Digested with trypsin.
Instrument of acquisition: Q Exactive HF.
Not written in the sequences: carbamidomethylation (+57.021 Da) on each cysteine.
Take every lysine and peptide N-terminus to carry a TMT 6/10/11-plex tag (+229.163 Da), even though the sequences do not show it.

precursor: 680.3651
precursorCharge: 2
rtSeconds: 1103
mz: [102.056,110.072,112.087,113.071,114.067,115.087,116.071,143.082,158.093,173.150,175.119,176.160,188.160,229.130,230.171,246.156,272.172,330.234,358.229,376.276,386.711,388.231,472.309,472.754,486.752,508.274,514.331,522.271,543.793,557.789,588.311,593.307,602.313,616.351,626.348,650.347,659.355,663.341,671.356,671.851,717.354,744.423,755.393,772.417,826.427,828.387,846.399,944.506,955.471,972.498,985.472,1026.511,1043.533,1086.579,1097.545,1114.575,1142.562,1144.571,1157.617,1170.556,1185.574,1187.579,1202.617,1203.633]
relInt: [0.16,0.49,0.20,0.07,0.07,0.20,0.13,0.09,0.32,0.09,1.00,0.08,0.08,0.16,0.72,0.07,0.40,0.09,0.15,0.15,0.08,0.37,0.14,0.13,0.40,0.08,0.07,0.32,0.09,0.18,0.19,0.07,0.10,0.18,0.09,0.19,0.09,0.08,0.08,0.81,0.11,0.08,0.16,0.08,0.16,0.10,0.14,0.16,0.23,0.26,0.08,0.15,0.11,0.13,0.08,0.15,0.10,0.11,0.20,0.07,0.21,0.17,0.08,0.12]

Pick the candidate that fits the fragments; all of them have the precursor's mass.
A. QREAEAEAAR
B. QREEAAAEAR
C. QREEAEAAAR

C

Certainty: secure
Ions assigned: 175.119 = y(1)+, 246.156 = y(2)+, 388.231 = y(4)+, 588.311 = y(6)+, 717.354 = y(7)+, 846.399 = y(8)+, 358.229 = b(1)+, 514.331 = b(2)+, 772.417 = b(4)+, 972.498 = b(6)+, 486.752 = b(6)++, 1043.533 = b(7)+, 522.271 = b(7)++, 1114.575 = b(8)+, 557.789 = b(8)++, 593.307 = b(9)++, 158.093 = y(1)-NH3+, 229.130 = y(2)-NH3+, 828.387 = y(8)-H2O+, 985.472 = y(9)-NH3+, 626.348 = b(3)-NH3+, 755.393 = b(4)-NH3+, 826.427 = b(5)-NH3+, 955.471 = b(6)-NH3+, 1026.511 = b(7)-NH3+, 1097.545 = b(8)-NH3+, 330.234 = a(1)+, 744.423 = a(4)+, 944.506 = a(6)+, 1086.579 = a(8)+, 671.356 = parent-H2O++, 671.851 = parent-NH3++, 115.087 = internal-AA-CO, 143.082 = internal-AA, 102.056 = E immonium, 112.087 = R-NH3 immonium, 230.171 = whole tag